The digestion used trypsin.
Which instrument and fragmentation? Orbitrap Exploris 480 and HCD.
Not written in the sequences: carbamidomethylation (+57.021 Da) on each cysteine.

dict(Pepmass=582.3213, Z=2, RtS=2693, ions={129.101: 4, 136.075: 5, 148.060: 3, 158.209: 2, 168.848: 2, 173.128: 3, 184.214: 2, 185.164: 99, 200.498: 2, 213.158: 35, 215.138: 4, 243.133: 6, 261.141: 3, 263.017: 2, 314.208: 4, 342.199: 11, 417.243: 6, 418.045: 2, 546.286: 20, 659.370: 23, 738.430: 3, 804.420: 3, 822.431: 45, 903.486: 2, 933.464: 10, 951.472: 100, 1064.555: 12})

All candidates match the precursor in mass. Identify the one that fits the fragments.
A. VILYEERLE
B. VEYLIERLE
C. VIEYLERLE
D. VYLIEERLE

C (VIEYLERLE). Count the b and y ions that match: 8 for A, 7 for B, 11 for C and 6 for D.

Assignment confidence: 99%
Explained peaks: y1 = 148.06, y2 = 261.14, y3 = 417.24, y4 = 546.29, y5 = 659.37, y6 = 822.43, y7 = 951.47, y8 = 1064.56, b2 = 213.16, b3 = 342.20, b7 = 903.49, y2-H2O = 243.13, y6-H2O = 804.42, y7-H2O = 933.46, a2 = 185.16, a3 = 314.21, Imm-Y = 136.08